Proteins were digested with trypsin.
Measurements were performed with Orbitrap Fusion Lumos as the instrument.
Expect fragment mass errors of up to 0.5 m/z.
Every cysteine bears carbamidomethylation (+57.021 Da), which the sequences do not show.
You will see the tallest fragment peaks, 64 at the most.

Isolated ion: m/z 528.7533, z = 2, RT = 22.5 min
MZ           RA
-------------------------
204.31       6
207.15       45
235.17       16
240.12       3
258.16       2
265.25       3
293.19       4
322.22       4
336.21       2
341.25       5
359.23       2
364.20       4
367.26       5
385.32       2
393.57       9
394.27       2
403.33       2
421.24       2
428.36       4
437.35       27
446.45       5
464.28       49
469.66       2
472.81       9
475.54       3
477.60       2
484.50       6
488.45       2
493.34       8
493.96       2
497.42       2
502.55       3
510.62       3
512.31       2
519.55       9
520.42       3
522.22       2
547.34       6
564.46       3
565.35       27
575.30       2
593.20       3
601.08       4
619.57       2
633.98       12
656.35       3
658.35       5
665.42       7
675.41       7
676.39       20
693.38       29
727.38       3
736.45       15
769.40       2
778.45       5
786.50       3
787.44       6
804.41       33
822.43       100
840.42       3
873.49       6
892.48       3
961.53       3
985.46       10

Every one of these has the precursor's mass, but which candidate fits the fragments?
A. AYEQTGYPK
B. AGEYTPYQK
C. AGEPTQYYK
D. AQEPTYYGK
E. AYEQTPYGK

E (AYEQTPYGK). b and y ions matched in the spectrum: 9 for A, 7 for B, 6 for C, 6 for D and 11 for E.

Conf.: secure
Peaks accounted for: 204.31 is y2+ | 367.26 is y3+ | 464.28 is y4+ | 565.35 is y5+ | 693.38 is y6+ | 822.43 is y7+ | 985.46 is y8+ | 235.17 is b2+ | 364.20 is b3+ | 593.20 is b5+ | 547.34 is y5-H2O+ | 675.41 is y6-H2O+ | 676.39 is y6-NH3+ | 804.41 is y7-H2O+ | 575.30 is b5-H2O+ | 892.48 is b8-H2O+ | 207.15 is a2+ | 336.21 is a3+ | 519.55 is parent-H2O++